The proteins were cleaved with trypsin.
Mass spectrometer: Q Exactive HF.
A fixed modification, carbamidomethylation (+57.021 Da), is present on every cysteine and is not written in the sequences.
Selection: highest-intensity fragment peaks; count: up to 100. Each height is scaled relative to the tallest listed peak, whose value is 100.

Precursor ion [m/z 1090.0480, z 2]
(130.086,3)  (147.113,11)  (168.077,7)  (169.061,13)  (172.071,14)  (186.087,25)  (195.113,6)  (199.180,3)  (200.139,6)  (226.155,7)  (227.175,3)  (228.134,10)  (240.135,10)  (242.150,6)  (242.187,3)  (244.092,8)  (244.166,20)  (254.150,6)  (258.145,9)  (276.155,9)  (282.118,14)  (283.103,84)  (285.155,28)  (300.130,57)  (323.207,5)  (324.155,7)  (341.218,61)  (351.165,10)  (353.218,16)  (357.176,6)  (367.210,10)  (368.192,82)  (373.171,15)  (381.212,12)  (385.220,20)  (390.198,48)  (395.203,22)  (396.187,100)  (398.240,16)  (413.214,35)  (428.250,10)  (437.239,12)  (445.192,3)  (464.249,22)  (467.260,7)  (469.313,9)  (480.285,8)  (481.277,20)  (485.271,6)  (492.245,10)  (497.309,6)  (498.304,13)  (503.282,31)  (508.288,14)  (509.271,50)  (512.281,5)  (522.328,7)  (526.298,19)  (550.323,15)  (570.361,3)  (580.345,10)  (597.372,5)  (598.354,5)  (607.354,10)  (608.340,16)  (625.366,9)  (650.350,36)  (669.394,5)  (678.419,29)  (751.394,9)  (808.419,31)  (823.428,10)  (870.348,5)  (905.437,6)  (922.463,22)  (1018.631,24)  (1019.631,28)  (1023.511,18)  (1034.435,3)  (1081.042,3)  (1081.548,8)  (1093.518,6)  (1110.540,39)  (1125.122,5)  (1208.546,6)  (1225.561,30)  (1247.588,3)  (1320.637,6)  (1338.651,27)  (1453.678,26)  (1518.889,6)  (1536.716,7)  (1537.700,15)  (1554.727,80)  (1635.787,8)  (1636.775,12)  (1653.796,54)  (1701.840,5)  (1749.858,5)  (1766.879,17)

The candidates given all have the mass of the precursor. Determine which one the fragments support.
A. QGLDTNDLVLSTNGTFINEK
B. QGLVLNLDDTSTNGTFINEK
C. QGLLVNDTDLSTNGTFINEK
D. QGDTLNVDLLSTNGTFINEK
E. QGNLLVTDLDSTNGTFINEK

QGNLLVTDLDSTNGTFINEK, option E.

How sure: secure
Matched peaks: 130.086 (y1-NH3), 147.113 (y1), 168.077 (b2-H2O), 169.061 (b2-NH3), 172.071 (internal-GN), 186.087 (b2), 199.180 (internal-LL-CO), 200.139 (internal-NL-CO), 227.175 (internal-LL), 228.134 (internal-NL), 244.092 (internal-NE), 258.145 (y2-H2O), 276.155 (y2), 282.118 (b3-H2O), 283.103 (b3-NH3), 285.155 (internal-GNL), 300.130 (b3), 357.176 (internal-INE), 373.171 (y3-NH3), 385.220 (a4), 390.198 (y3), 395.203 (b4-H2O), 396.187 (b4-NH3), 398.240 (internal-GNLL), 413.214 (b4), 445.192 (internal-TDLD), 485.271 (y4-H2O), 498.304 (a5), 503.282 (y4), 508.288 (b5-H2O), 509.271 (b5-NH3), 526.298 (b5), 597.372 (a6), 607.354 (b6-H2O), 608.340 (b6-NH3), 625.366 (b6), 650.350 (y5), 751.394 (y6), 808.419 (y7), 823.428 (b8-H2O), 905.437 (y8-NH3), 922.463 (y8), 1023.511 (y9), 1081.042 (parent-H2O 2+), 1081.548 (parent-H2O 2+ isotope), 1093.518 (y10-NH3), 1110.540 (y10), 1208.546 (y11-NH3), 1225.561 (y11), 1320.637 (y12-H2O), 1338.651 (y12), 1453.678 (y13), 1536.716 (y14-H2O), 1537.700 (y14-NH3), 1554.727 (y14), 1635.787 (y15-H2O), 1636.775 (y15-NH3), 1653.796 (y15), 1749.858 (y16-NH3), 1766.879 (y16)
Probably mixed in: ALKDGIAVEKPIYNHVTGLLDPPELIKPPK/3 at m/z 1089.29, with 244.166 (y2), 341.218 (y3), 428.250 (b4), 469.313 (y4), 598.354 (b6), 669.394 (b7), 1018.631 (y9)